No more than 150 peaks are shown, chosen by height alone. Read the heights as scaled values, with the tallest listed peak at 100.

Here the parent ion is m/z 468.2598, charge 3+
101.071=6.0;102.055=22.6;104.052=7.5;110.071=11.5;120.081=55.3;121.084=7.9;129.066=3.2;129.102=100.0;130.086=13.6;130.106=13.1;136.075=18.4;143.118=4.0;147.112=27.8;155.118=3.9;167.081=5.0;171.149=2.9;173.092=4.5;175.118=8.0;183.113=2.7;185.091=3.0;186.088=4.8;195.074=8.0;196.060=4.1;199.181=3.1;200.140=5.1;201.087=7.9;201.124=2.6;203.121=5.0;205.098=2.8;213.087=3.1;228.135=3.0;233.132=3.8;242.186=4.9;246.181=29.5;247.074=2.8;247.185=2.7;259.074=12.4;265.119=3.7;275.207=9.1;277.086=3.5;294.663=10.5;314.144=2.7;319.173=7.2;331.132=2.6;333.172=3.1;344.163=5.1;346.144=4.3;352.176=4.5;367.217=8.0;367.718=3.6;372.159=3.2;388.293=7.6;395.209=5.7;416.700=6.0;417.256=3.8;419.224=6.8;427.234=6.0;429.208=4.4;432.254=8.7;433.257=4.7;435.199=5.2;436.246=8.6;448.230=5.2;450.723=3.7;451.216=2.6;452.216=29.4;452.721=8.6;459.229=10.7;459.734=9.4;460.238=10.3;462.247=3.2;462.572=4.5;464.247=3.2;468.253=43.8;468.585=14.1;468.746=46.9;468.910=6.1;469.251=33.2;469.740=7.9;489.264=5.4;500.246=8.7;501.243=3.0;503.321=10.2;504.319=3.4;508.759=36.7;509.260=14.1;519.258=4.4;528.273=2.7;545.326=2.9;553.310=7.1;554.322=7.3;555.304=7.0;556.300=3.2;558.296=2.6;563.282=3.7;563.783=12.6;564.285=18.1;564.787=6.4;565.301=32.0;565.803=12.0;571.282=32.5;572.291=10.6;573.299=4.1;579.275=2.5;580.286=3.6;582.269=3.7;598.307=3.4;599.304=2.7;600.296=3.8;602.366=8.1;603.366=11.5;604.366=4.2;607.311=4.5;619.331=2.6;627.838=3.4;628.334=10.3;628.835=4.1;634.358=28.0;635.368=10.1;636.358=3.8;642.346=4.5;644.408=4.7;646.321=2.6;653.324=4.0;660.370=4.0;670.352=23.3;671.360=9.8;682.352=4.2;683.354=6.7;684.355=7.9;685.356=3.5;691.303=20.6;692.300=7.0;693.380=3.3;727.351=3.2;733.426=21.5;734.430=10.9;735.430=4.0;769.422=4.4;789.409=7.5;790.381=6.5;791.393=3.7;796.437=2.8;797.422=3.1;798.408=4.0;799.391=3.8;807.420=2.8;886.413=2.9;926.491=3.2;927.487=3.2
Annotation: 147.11 is y(1) +K, 275.21 is y(2) +K, 388.29 is y(3) +L, 503.32 is y(4) +D, 634.36 is y(5) +M, 733.43 is y(6) +V, 367.22 is y(6)++, 429.21 is b(4), 500.25 is b(5) +A, 571.28 is b(6) +A, 670.35 is b(7) +V, 769.42 is b(8) +V, 129.10 is y(1)-H2O, 130.09 is y(1)-NH3, 653.32 is b(7)-NH3, 314.14 is int(NGAA), 346.14 is int(VMD), 459.23 is int(VMDL), 102.06 is imm(E), 104.05 is imm(M), 130.11 is y(1)-H2O iso1, 367.72 is y(6)++ iso1, 572.29 is b(6) iso1, 573.30 is b(6) iso2, 671.36 is b(7) iso1, 734.43 is y(6) iso1, 735.43 is y(6) iso2
Possible identities:
  KENGAAVVMDLKK: 99%
Modified residues: none
Monoisotopic mass: 1401.7650 Da
Precursor mass error: -5.3 ppm
Neutral mass: 1401.758 Da

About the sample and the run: Pellets and lyophilized supernatants were lysed in SDS/TEAB, reduced with DTT, alkylated with IAA and trypsin-digested on S-Trap columns. 1D nanoLC-MS/MS ran on a 75 cm C18 column with a 140 min gradient on an Orbitrap Exploris 480, top-15 DDA. Proteins were subjected to digestion with trypsin. Instrument = Orbitrap Exploris 480; fragmentation = HCD.